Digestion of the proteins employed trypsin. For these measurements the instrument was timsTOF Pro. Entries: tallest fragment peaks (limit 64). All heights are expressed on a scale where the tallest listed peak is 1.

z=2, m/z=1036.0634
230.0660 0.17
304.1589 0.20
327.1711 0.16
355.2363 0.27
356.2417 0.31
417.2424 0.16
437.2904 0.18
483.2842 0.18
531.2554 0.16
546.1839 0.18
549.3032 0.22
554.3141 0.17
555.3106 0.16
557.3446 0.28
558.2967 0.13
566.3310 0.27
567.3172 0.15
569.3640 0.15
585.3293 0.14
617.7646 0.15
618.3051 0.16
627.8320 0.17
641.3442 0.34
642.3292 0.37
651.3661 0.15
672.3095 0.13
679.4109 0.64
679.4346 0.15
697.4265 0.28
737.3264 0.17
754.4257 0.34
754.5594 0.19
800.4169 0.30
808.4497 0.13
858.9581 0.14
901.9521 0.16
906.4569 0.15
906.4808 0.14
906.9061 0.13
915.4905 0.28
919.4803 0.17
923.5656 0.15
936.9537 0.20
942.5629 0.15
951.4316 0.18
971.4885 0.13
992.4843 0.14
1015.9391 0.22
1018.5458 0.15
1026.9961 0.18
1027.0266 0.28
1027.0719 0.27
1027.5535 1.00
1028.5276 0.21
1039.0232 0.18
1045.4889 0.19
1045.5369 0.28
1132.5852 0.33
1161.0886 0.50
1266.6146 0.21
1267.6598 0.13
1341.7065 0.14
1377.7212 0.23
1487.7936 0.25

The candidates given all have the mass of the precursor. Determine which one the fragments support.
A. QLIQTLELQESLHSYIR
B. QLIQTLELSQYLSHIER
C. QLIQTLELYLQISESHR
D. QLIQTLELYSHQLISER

Chosen: B (QLIQTLELSQYLSHIER).

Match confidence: 95%
Assigned peaks: 304.1589 -> y2; 355.2363 -> b3; 417.2424 -> y3; 483.2842 -> b4; 554.3141 -> y4; 566.3310 -> b5-H2O; 567.3172 -> b5-NH3; 641.3442 -> y5; 679.4109 -> b6-H2O; 697.4265 -> b6; 754.4257 -> y6; 808.4497 -> b7-H2O; 858.9581 -> y14++; 906.4808 -> y15-H2O++; 915.4905 -> y15++; 1027.0719 -> parent-H2O++; 1027.5535 -> parent-NH3++; 1028.5276 -> y8-NH3; 1045.5369 -> y8; 1132.5852 -> y9; 1487.7936 -> y12